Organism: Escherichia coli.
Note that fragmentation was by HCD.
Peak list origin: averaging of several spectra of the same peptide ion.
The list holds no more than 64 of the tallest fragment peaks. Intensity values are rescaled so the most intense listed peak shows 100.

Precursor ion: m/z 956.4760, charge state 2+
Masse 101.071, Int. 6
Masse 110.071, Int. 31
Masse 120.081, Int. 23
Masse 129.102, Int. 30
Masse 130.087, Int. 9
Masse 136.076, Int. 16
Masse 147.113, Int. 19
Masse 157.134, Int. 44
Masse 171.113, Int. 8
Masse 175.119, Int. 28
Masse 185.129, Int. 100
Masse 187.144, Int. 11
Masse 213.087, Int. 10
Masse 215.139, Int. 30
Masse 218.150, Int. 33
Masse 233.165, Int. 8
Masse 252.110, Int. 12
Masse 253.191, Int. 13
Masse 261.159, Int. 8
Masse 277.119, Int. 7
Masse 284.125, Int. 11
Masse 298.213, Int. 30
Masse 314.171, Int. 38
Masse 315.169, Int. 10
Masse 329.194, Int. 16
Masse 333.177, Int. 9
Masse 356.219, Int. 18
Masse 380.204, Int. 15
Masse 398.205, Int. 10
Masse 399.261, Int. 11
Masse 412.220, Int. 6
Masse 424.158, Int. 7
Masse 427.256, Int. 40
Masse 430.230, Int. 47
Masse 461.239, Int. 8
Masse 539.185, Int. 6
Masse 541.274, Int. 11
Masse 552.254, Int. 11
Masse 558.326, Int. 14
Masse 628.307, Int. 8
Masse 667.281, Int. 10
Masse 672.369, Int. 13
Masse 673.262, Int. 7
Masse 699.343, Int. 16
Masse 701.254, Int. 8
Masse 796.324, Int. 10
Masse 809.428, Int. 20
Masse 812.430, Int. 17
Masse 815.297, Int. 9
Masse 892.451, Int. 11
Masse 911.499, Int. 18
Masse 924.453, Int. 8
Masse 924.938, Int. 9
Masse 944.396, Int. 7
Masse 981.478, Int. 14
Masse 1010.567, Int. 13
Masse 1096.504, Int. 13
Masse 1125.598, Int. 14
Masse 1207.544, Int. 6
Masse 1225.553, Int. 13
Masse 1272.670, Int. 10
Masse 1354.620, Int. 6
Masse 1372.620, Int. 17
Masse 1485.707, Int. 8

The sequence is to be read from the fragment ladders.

Neutral mass 1910.937 Da (precursor m/z 956.4760, 2+).

y ladder as read from the C-terminus, with water plus a proton (19.018) as the base:
y1 147.113: +128.095 = K
y2 218.150: +71.037 = A
y3 333.177: +115.027 = D
y4 430.230: +97.053 = P
y5 558.326: +128.096 = K
y6 672.369: +114.043 = N
y7 809.428: +137.059 = H
y8 924.453: +115.025 = D
y9 981.478: +57.025 = G
y10 1096.504: +115.026 = D
y11 1225.553: +129.049 = E
y12 1372.620: +147.067 = F
y13 1485.707: +113.087 = L/I
From the last y ion up to MH+: 426.24 = a gap that this step does not resolve

b ions: N-terminus first, starting mass one proton (1.007):
b2 185.129: +184.122 = a gap that could be A + L/I
b3 298.213: +113.084 = L/I
b4 427.256: +129.043 = E
b? 1354.620: +927.364 = a gap that this step does not resolve

That gives [184.122]LELFEDGDHNKPDAK; these steps do not settle the rest. Read L as L or I.

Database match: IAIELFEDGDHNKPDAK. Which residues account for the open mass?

Gap 184.122 -> IA (184.121)
The whole peptide comes to 1910.937 Da, against 1910.937 measured.

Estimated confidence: secure
What each peak is: y1 +K (147.11) | y2 +A (218.15) | y3 +D (333.18) | y4 +P (430.23) | y5 +K (558.33) | y6 +N (672.37) | y7 +H (809.43) | y8 +D (924.45) | y9 +G (981.48) | y10 +D (1096.50) | y11 +E (1225.55) | y12 +F (1372.62) | y13 +L (1485.71) | b2 +IA (185.13) | b3 +I (298.21) | b4 +E (427.26) | b12 (1354.62) | y1-H2O (129.10) | y1-NH3 (130.09) | y3-H2O (315.17) | y4-H2O (412.22) | y11-H2O (1207.54) | a2 (157.13) | a4 (399.26) | int(PD) (213.09) | int(LF-CO) (233.17) | int(HN) (252.11) | int(LF) (261.16) | int(FE) (277.12) | int(PDA) (284.13) | int(AIE) (314.17) | int(IEL) (356.22) | int(HNK) (380.20) | int(GDHN) (424.16) | H immonium (110.07) | F immonium (120.08)